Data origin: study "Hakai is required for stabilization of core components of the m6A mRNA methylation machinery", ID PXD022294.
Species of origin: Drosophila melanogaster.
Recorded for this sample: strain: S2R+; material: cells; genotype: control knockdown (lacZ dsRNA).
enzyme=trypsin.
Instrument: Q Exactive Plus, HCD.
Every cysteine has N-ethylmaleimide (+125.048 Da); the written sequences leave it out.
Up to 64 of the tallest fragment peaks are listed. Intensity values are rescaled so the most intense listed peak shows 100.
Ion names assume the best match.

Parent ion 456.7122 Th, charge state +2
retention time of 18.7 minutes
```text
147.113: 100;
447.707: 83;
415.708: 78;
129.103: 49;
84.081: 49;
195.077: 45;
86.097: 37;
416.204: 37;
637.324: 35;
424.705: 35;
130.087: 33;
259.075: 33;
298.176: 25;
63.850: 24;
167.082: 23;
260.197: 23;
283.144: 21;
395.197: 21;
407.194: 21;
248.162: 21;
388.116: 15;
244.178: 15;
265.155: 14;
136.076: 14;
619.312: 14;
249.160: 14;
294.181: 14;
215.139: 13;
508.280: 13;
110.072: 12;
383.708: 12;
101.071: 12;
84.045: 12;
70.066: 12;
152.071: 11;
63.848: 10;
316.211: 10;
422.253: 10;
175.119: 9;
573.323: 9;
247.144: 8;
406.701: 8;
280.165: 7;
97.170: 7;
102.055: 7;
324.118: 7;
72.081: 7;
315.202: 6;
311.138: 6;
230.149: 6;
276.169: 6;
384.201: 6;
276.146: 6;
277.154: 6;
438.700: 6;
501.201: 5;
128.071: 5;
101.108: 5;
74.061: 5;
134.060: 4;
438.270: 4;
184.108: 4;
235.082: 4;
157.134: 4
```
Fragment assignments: y1 +K 147.113 | y2 +T 248.162 | y3 +M[+15.9949] 395.197 | y4 +L 508.280 | y5 +E 637.324 | y1-H2O 129.103 | y1-NH3 130.087 | y2-H2O 230.149 | y5-CH4SO 573.323 | y5-H2O 619.312 | b2-NH3 259.075 | b3-NH3 388.116 | b4-NH3 501.201 | a1 101.071 | p-H2O++ 447.707 | imm. T 74.061 | imm. E-H2O 84.045 | imm. K-NH3 84.081 | imm. L/I 86.097 | imm. K 101.108 | imm. E 102.055
Possible peptides:
1. QM[+15.9949]ELM[+15.9949]TK (prob. 0.99)
Mods: oxidation on M2 and oxidation on M5
Chemical formula: C36H65N9O14S2
Calculated monoisotopic mass: 911.4092 Da
Observed mass: 911.410 Da